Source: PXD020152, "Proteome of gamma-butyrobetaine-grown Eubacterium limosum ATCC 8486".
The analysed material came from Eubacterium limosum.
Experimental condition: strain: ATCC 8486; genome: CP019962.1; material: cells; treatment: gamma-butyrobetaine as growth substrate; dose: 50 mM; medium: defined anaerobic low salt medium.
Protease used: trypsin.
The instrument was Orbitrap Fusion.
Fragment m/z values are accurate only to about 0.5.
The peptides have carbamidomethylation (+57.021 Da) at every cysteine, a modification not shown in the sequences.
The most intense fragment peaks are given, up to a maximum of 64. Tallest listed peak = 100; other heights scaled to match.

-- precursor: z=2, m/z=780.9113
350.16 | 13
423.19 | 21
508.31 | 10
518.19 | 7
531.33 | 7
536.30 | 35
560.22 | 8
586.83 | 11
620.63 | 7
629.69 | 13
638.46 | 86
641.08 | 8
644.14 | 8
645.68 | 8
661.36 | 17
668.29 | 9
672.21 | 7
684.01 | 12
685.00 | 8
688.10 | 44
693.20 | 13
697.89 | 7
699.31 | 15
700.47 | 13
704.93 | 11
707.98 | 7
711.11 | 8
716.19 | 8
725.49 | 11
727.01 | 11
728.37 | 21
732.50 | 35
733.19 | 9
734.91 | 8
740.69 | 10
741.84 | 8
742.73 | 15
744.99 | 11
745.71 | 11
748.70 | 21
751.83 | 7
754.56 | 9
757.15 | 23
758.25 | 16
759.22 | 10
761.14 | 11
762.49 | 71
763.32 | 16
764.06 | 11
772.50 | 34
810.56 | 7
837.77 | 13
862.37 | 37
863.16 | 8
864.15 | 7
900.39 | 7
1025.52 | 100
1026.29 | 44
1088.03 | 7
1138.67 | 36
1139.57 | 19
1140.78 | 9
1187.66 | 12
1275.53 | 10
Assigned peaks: 560.22 y5, 661.36 y6 +T, 862.37 y8 +NS, 1025.52 y9 +Y, 1138.67 y10 +L, 1275.53 y11 +H, 638.46 y11 2+, 688.10 y12 2+ +V, 423.19 b4, 536.30 b5 +L, 699.31 b6 +Y, 900.39 b8 +NS, 1187.66 b11 +TSV, 518.19 b5-H2O, 508.31 a5, 1139.57 y10 isotope
Proposed sequence: SVVHLYNSTSVAQR (prob. 99%)
Molecular formula: C67H109N21O22
Calculated mass: 1559.8056 Da
Error: +1.6 ppm
Share of listed intensity explained: 42%
Stretches of unproven order: S1-V2, N7-S8, S10-V11, A12-R14